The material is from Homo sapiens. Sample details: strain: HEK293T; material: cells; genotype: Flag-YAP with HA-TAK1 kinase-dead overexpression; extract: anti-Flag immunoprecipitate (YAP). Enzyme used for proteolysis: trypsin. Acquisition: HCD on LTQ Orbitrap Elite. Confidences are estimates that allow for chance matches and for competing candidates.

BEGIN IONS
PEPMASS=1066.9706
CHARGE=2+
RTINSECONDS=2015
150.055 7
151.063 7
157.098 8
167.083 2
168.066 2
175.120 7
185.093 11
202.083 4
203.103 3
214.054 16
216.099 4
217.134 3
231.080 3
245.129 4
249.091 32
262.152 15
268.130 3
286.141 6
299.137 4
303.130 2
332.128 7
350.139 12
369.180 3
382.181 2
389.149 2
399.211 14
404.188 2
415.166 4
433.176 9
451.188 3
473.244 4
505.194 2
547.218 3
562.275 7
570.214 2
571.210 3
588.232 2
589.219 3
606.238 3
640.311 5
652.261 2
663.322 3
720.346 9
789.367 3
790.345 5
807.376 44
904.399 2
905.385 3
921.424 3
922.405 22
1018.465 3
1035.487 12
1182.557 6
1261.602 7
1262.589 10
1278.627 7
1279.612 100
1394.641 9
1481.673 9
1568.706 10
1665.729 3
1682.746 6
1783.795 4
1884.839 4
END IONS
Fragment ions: y1 (175.120); b2-64 (185.093); int NS (202.083); int TT (203.103); int TN (216.099); b2-18 (231.080); y2-17 (245.129); b2 (249.091); y2 (262.152); b3-64 (286.141); int TNS (303.130); b3-18 (332.128); b3 (350.139); y3-17 (382.181); y3 (399.211); b4-18 (433.176); b4 (451.188); int DPFL (473.244); b5-18 (547.218); y4 (562.275); y11^2 (640.311); b6 (652.261); y5 (663.322); y6 (720.346); y7-18 (789.367); y7-17 (790.345); y7 (807.376); y8-18 (904.399); y8-17 (905.385); y8 (922.405); y9-17 (1018.465); y9 (1035.487); y10 (1182.557); y11-18 (1261.602); y11-17 (1262.589); y11 (1279.612); y12 (1394.641); y13 (1481.673); y14 (1568.706); y15-17 (1665.729); y15 (1682.746); y16 (1783.795); y17 (1884.839)
Assignment: TM[Oxidation]TTNSSDPFLN[Deamidated]SGTYHSR (0.99)
Monoisotopic mass: 2131.9117 Da
Intensity explained: 83%
Bond coverage: 17 of 18
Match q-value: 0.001
Protein match: Transcriptional coactivator YAP1 (YAP1, P46937)
Residues: 376-394
Organism: Homo sapiens
Residues whose order the peaks leave open: T1-M2